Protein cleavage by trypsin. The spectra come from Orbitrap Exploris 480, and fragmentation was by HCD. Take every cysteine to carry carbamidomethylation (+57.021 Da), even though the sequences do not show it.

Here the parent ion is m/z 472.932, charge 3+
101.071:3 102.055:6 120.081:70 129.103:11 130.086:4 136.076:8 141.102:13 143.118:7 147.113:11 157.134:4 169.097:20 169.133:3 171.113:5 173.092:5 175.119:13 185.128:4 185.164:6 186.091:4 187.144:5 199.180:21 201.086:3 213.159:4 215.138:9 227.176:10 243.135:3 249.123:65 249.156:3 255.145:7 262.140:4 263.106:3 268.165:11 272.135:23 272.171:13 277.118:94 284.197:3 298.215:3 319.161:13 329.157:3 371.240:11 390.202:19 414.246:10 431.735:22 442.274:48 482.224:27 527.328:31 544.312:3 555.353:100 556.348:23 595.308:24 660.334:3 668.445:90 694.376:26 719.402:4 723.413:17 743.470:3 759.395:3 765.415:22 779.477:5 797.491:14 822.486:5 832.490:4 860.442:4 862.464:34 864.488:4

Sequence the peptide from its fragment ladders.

For precursor m/z 472.932 and charge 3+: neutral mass 1415.774 Da.

Reading from the C-terminal end, the y series starts at water plus a proton (19.018):
y1 147.113: +128.095 = K
y2 262.140: +115.027 = D
y3 319.161: +57.021 = G
y4 482.224: +163.063 = Y
y5 595.308: +113.084 = L/I
y6 694.376: +99.068 = V
y7 765.415: +71.039 = A
y8 862.464: +97.049 = P
Last y ion to MH+: 554.32 = unidentified residues

The b ions, taken from the N-terminus, build up from a proton (1.007):
b2 272.135: +271.128 = maybe D + R; order not shown
b3 329.157: +57.022 = G
b? 723.413: +394.256 = unidentified residues
b? 822.486: +99.073 = V

Between the cleavages of b 329.157 and y 862.464, by the precursor mass: 226.17 = maybe L/I + L/I

Sequence with mass gaps: [271.128]G[226.17]PAVLYGDK. Any L could be I.

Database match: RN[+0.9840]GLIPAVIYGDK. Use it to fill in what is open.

The gap of 271.128 is RN[+0.9840], calculated 271.128.
The gap of 226.17 is LI, calculated 226.168.
The peptide's calculated mass is 1415.777 Da.

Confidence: 0.99
Ions assigned: 147.113 = y1, 262.140 = y2, 319.161 = y3, 482.224 = y4, 595.308 = y5, 694.376 = y6, 765.415 = y7, 862.464 = y8, 431.735 = y8²⁺, 272.135 = b2, 329.157 = b3, 723.413 = b7, 822.486 = b8, 129.103 = y1-H2O, 130.086 = y1-NH3, 268.165 = int(PAV), 284.197 = int(GLI), 544.312 = int(PAVIY), 136.076 = imm(Y)